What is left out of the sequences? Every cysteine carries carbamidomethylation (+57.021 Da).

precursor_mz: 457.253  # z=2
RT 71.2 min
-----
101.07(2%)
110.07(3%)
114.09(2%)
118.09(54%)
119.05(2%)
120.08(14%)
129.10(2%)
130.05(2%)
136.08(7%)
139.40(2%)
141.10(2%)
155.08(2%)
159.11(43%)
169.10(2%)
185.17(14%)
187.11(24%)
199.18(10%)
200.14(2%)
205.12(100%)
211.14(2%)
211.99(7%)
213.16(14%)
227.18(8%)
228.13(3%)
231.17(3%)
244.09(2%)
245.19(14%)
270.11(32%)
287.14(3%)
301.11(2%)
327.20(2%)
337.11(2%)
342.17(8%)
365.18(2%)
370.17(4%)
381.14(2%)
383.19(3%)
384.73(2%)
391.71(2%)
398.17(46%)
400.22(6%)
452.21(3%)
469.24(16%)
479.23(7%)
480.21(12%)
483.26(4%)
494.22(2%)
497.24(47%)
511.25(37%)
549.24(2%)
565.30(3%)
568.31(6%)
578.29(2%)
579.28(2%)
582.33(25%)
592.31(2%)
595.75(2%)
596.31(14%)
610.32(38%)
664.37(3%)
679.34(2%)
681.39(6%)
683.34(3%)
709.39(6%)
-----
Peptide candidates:
#1 IPGDQVVSV - 0.99
Calculated mass: 912.4916 Da
Cleavages seen: 6 of 8
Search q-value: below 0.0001
Protein match: Basement membrane-specific heparan sulfate proteoglycan core protein (HSPG2, P98160)
Protein positions: 126-134
Protein's organism: Homo sapiens
Measured neutral mass: 912.491 Da
Peaks accounted for: 205.12 (y2), 118.09 (y1), 497.24 (internal-PGDQV), 398.17 (internal-PGDQ), 610.32 (b6), 511.25 (b5), 270.11 (internal-PGD), 582.33 (a6), 187.11 (y2-H2O), 596.31 (internal-PGDQVV), 709.39 (b7), 681.39 (a7), 483.26 (a5), 383.19 (b4), 301.11 (internal-GDQ), 592.31 (b6-H2O), 327.20 (internal-QVV), 211.14 (b2), 494.22 (b5-NH3), 101.07 (Q immonium), 365.18 (b4-H2O)

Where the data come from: This one is from Homo sapiens. Label-free quantitative proteomics of microvessels isolated from human brain samples to measure drug-metabolizing enzymes, transporters and other proteins for use in physiologically based pharmacokinetic models. The samples are individual donor brains. Conditions of this sample: material: brain microvessels; extract: tryptic peptides (FASP). The protein sample was treated with trypsin for digestion. Tandem mass spectra were obtained on Q Exactive HF by means of HCD fragmentation.